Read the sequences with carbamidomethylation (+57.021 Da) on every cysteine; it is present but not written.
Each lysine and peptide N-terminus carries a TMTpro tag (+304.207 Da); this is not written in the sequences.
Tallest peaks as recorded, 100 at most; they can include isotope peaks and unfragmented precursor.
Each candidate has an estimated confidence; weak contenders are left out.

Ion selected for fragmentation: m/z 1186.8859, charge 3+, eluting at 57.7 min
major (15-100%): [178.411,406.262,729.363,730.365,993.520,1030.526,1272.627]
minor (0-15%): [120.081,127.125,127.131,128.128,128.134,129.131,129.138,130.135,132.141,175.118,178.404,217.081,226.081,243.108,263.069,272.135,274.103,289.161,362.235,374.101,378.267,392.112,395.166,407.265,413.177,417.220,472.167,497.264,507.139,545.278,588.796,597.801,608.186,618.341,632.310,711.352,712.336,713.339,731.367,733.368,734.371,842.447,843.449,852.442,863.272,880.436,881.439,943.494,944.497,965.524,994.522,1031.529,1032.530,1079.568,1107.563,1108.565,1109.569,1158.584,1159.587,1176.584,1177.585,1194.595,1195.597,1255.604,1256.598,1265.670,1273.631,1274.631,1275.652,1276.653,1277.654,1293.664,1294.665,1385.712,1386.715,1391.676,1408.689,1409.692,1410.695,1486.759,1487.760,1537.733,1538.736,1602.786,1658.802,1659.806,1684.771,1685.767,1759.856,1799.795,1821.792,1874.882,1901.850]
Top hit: TPDDFLNSVDEM[+15.9949]DTGDTINQSTLPSQQNR
Probability correct: 99%
Formula: C140[13C]7H233N39[15N]2O59S
Mass error: -0.8 ppm
Share of listed intensity explained: 90%
Bond coverage: 26 of 28
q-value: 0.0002
From protein: Transcriptional coactivator YAP1 (YAP1, P46937)
Position in protein: 412-440
Organism: Homo sapiens
Explained peaks:
729.363 → y6+
730.365 → y6+ M+1
406.262 → b1+
1272.627 → y11+
993.520 → b6+
1030.526 → y9+
733.368 → b4+
880.436 → b5+
842.447 → y7+
1107.563 → b7+
1273.631 → y11+ M+1
994.522 → b6+ M+1
1031.529 → y9+ M+1
1275.652 → b9-H2O+
943.494 → y8+
1293.664 → b9+
712.336 → y6-NH3+
1194.595 → b8+
1408.689 → b10+
1108.565 → b7+ M+1
1294.665 → b9+ M+1
1409.692 → b10+ M+1
1537.733 → b11+
1158.584 → y10+
881.439 → b5+ M+1
1276.653 → b9-H2O+ M+1
843.449 → y7+ M+1
417.220 → y3+
618.341 → b3+
1538.736 → b11+ M+1
1176.584 → b8-H2O+
243.108 → internal NQ
1195.597 → b8+ M+1
734.371 → b4+ M+1
175.118 → y1+
289.161 → y2+
1385.712 → y12+
1159.587 → y10+ M+1
1658.802 → y15+
545.278 → y4+
1486.759 → y13+
632.310 → y5+
1659.806 → y15+ M+1
731.367 → y6+ M+2
1255.604 → y11-NH3+
944.497 → y8+ M+1
1386.715 → y12+ M+1
1274.631 → y11+ M+2
1487.760 → y13+ M+1
1177.585 → b8-H2O+ M+1
1685.767 → b12+ M+1
965.524 → a6+
711.352 → y6-H2O+
392.112 → internal DEM[+15.9949]
263.069 → internal M[+15.9949]D
1256.598 → y11-NH3+ M+1
713.339 → y6-NH3+ M+1
120.081 → immonium F
1277.654 → b9-H2O+ M+2
1684.771 → b12+
274.103 → internal DTG
1799.795 → b13+
1079.568 → a7+
1265.670 → a9+
128.134 → tag reporter
407.265 → b1+ M+1
217.081 → internal DT
1032.530 → y9+ M+2
127.131 → tag reporter
1410.695 → b10+ M+2
378.267 → a1+
272.135 → y2-NH3+
374.101 → internal DEM[+15.9949]-H2O
852.442 → a5+
128.128 → tag reporter
1874.882 → y17+
130.135 → tag reporter
507.139 → internal DEM[+15.9949]D
1109.569 → b7+ M+2
129.138 → tag reporter
132.141 → tag reporter
129.131 → tag reporter
1759.856 → y16+
127.125 → tag reporter

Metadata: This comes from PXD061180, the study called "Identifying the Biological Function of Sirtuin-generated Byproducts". Organism of origin: Homo sapiens. The sample: strain: HCT116; material: cell lysate; extract: soluble fraction after 48-58 °C heat gradient; multiplexed treatments: water control, O-acetyl-ADP-ribose, ADP-ribose, nicotinamide, NAD, AMP (1 mM each). Digestion protease: trypsin. Mass spectrometer: Orbitrap Fusion Lumos. Fragmentation method: HCD.